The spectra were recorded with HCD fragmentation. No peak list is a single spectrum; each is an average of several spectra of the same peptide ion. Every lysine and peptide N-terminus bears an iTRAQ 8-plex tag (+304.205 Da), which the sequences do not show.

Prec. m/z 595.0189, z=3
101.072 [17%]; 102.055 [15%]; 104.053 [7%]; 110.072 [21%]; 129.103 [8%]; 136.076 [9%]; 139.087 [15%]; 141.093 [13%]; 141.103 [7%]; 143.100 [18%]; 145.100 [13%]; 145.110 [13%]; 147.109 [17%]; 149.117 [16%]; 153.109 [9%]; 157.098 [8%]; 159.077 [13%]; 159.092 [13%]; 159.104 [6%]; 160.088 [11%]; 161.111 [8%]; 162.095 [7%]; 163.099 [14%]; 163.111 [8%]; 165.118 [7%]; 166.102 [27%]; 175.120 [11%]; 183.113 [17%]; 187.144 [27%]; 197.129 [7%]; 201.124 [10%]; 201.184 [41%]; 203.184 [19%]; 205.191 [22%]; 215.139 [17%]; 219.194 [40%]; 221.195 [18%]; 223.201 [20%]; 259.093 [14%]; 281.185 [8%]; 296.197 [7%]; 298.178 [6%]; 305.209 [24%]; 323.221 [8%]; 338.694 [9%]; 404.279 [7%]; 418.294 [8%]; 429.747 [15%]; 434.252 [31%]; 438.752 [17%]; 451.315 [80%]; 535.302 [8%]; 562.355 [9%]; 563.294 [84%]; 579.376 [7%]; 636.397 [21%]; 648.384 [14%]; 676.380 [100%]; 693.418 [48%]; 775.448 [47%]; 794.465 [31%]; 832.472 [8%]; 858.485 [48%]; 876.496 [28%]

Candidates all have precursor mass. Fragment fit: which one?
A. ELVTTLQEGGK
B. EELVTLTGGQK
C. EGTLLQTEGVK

Answer: B

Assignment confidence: firm, 99%
Peak annotations: 676.380: b3, 563.294: b2, 451.315: y1, 858.485: b5-H2O, 693.418: y4, 775.448: b4, 434.252: b1, 794.465: y5, 876.496: b5, 187.144: int. TL-CO, 305.209: intact tag, 636.397: y3, 101.072: Q immonium, 183.113: int. VT-H2O, 215.139: int. TL, 102.055: E immonium, 648.384: a3, 159.077: int. TG, 201.124: int. VT, 535.302: a2, 197.129: int. TL-H2O, 579.376: y2